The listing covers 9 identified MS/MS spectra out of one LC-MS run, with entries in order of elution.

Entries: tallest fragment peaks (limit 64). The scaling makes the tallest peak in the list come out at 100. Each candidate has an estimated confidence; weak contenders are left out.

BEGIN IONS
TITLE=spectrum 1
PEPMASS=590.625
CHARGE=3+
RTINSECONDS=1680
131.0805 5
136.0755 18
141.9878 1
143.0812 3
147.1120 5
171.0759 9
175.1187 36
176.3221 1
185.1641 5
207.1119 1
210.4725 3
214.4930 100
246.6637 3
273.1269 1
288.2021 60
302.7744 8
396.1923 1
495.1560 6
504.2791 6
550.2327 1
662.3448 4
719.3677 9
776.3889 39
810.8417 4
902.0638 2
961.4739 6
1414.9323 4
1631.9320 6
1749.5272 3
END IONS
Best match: VLM(ox)HQPSGGAGGSATDIR (90%)
Explained intensity: 47%; Cleavages seen: 7 of 17; Neutral mass: 1768.853 Da; Order taken from the database: V1-S7, G8-A10, S13-A14, T15-D16
Fragment ions: 175.1187 y1 | 288.2021 y2 | 504.2791 y4 | 662.3448 y6 | 719.3677 y7 | 776.3889 y8 | 961.4739 y11 | 396.1923 b7-18^2+ | 185.1641 a2

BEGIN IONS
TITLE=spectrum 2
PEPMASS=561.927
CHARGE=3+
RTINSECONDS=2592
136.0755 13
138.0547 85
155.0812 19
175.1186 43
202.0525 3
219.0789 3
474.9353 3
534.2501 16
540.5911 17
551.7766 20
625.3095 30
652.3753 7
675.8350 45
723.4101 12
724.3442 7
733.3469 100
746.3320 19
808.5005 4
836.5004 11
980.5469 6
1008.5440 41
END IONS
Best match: AM(ox)DTFSLRPDETER (99%)
Explained intensity: 63%; Cleavages seen: 7 of 13; Neutral mass: 1682.759 Da; Order taken from the database: A1-M2, S6-R8, P9-D10, E11-E13
Fragment ions: 175.1186 y1 | 534.2501 y4 | 746.3320 y6 | 551.7766 y9^2+ | 625.3095 y10^2+ | 675.8350 y11^2+ | 733.3469 y12^2+ | 219.0789 b2 | 724.3442 y12-18^2+ | 155.0812 b2-64 | 540.5911 parent-64^3+

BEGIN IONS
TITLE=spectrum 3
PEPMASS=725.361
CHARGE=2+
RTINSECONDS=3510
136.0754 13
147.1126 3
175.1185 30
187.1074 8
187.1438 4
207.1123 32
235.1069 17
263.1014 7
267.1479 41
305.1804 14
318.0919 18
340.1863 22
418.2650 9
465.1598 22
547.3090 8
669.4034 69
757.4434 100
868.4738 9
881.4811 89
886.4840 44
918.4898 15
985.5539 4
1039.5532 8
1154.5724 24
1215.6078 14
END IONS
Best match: FSDDVEPIEIASK (99%)
Explained intensity: 51%; Cleavages seen: 8 of 12; Neutral mass: 1448.707 Da; Order taken from the database: F1-S2, P7-I8, A11-S12
Fragment ions: 147.1126 y1 | 305.1804 y3 | 418.2650 y4 | 547.3090 y5 | 757.4434 y7 | 886.4840 y8 | 985.5539 y9 | 1215.6078 y11 | 235.1069 b2 | 465.1598 b4 | 868.4738 y8-18 | 207.1123 a2 | 318.0919 internal-SDD | 340.1863 internal-EPI

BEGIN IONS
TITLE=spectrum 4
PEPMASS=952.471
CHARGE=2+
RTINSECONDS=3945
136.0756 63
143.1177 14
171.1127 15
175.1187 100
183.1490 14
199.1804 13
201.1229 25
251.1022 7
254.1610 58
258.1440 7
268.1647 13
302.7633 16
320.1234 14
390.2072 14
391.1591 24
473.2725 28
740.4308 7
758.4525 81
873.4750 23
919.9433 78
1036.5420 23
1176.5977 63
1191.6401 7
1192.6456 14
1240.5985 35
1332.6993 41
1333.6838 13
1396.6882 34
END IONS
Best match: SYSAVGVGM(ox)YDALALAGSR (90%)
Explained intensity: 61%; Cleavages seen: 8 of 18; Neutral mass: 1902.927 Da; Order taken from the database: S1-Y2, S3-V5, G6-V7, G8-M9, A12-L15, A16-S18
Fragment ions: 175.1187 y1 | 390.2072 y4 | 758.4525 y8 | 873.4750 y9 | 1036.5420 y10 | 1240.5985 y12 | 1396.6882 y14 | 251.1022 b2 | 1176.5977 y12-64 | 320.1234 b3-18 | 391.1591 b4-18 | 143.1177 internal-AV-28 | 171.1127 internal-AV | 258.1440 internal-SAV | 136.0756 imm(Y)

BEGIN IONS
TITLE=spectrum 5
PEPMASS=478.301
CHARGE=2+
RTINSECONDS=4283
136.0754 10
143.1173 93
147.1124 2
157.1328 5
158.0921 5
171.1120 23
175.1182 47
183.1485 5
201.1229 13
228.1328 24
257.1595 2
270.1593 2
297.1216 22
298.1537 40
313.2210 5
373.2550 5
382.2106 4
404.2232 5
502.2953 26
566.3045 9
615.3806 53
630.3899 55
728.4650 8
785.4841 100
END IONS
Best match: GIGLLEVVR (99%)
Explained intensity: 69%; Cleavages seen: 6 of 8; Neutral mass: 954.587 Da; Order taken from the database: G1-I2
Fragment ions: 175.1182 y1 | 373.2550 y3 | 502.2953 y4 | 615.3806 y5 | 728.4650 y6 | 785.4841 y7 | 171.1120 b2 | 228.1328 b3 | 158.0921 y1-17 | 257.1595 y2-17 | 143.1173 a2

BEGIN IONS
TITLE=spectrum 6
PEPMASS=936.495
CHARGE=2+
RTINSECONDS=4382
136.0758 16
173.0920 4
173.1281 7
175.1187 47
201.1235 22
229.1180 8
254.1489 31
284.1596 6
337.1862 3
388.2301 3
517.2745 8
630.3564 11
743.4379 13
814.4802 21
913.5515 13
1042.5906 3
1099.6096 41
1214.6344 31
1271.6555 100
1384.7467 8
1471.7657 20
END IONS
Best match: ATVESLGDGEVALLENVR (99%)
Explained intensity: 94%; Cleavages seen: 14 of 17; Neutral mass: 1870.975 Da; Order taken from the database: A1-T2, V3-E4, N16-V17
Fragment ions: 175.1187 y1 | 388.2301 y3 | 517.2745 y4 | 630.3564 y5 | 743.4379 y6 | 814.4802 y7 | 913.5515 y8 | 1042.5906 y9 | 1099.6096 y10 | 1214.6344 y11 | 1271.6555 y12 | 1384.7467 y13 | 1471.7657 y14 | 173.0920 b2 | 254.1489 b3-18 | 173.1281 internal-TV-28 | 201.1235 internal-TV | 229.1180 internal-VE

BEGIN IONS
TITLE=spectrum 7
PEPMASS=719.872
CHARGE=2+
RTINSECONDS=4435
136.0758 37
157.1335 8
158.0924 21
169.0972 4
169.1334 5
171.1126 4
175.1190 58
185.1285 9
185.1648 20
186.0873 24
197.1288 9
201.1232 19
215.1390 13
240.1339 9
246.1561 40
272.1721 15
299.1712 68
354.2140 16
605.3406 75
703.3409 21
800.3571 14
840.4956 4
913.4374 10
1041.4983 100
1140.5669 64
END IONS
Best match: NALVGAIEFYDAR (99%)
Explained intensity: 68%; Cleavages seen: 7 of 12; Neutral mass: 1437.729 Da; Order taken from the database: N1-A2, G5-A6, E8-D11
Fragment ions: 175.1190 y1 | 246.1561 y2 | 800.3571 y6 | 913.4374 y7 | 1041.4983 y9 | 1140.5669 y10 | 186.0873 b2 | 299.1712 b3 | 158.0924 a2 | 157.1335 internal-AL-28 | 185.1285 internal-AL | 136.0758 imm(Y)

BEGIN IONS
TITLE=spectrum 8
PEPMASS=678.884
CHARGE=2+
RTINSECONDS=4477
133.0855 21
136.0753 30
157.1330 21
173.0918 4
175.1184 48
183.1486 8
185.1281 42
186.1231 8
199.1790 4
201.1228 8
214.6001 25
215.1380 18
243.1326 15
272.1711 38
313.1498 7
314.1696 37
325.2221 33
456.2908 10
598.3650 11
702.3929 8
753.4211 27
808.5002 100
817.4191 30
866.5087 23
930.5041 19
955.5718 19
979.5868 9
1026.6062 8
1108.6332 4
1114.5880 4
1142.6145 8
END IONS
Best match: IAELLDM(ox)VALPR (99%)
Explained intensity: 49%; Cleavages seen: 8 of 11; Neutral mass: 1355.753 Da; Order taken from the database: I1-A2, M7-V8, A9-L10
Fragment ions: 175.1184 y1 | 272.1711 y2 | 456.2908 y4 | 702.3929 y6 | 817.4191 y7 | 930.5041 y8 | 185.1281 b2 | 314.1696 b3 | 753.4211 y7-64 | 866.5087 y8-64 | 979.5868 y9-64 | 1108.6332 y10-64 | 157.1330 a2

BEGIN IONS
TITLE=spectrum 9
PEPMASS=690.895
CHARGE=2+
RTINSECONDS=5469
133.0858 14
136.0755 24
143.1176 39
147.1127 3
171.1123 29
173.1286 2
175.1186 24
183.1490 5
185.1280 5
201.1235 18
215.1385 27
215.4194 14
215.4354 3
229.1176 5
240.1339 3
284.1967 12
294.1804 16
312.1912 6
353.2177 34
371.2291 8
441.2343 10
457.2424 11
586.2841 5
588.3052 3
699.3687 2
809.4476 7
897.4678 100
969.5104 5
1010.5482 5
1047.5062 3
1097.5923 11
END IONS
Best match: GILSIPTLEFYK (99%)
Explained intensity: 80%; Cleavages seen: 8 of 11; Neutral mass: 1379.775 Da; Order taken from the database: G1-I2, P6-T7, F10-Y11
Fragment ions: 147.1127 y1 | 457.2424 y3 | 586.2841 y4 | 699.3687 y5 | 897.4678 y7 | 1010.5482 y8 | 1097.5923 y9 | 171.1123 b2 | 284.1967 b3 | 371.2291 b4 | 353.2177 b4-18 | 143.1176 a2 | 173.1286 internal-LS-28 | 201.1235 internal-LS | 215.1385 internal-TL | 294.1804 internal-IPT-18 | 312.1912 internal-IPT | 441.2343 internal-PTLE | 588.3052 internal-PTLEF | 136.0755 imm(Y)

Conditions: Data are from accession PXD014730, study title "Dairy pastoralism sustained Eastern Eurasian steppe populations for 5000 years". Conditions of this sample: organism: Homo sapiens (ancient); material: dental calculus; extract: demineralized, SP3 protein extraction. The sample was digested using trypsin. Instrument for these spectra: Q Exactive.